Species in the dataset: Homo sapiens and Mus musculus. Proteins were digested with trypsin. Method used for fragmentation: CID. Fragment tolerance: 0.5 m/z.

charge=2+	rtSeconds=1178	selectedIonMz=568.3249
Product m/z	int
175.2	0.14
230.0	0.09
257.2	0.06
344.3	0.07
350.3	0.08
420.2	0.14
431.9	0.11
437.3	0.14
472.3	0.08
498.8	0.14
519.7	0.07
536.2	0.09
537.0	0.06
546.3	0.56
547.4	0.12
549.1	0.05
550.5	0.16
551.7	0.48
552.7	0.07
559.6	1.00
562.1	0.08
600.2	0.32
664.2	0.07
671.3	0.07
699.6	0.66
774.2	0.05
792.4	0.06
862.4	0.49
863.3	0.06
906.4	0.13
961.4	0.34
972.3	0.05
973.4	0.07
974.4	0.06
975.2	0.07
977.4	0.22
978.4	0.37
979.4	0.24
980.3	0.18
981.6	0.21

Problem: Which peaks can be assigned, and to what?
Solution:
175.2 y1+
437.3 y3+
536.2 y4+
664.2 y5+
792.4 y6+
344.3 b1+
472.3 b2+
600.2 b3+
699.6 b4+
862.4 b5+
961.4 b6+
257.2 y2-NH3+
420.2 y3-NH3+
671.3 a4+
559.6 precursor-H2O++
863.3 b5+ 13C

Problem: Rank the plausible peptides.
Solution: [TMT6plex]-NQQVYVR (99%)

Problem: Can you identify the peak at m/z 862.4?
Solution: At m/z 862.4: b5+, corresponding to the first 5 residues (NQQVY), charge 1+.

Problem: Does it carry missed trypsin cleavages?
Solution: No missed sites.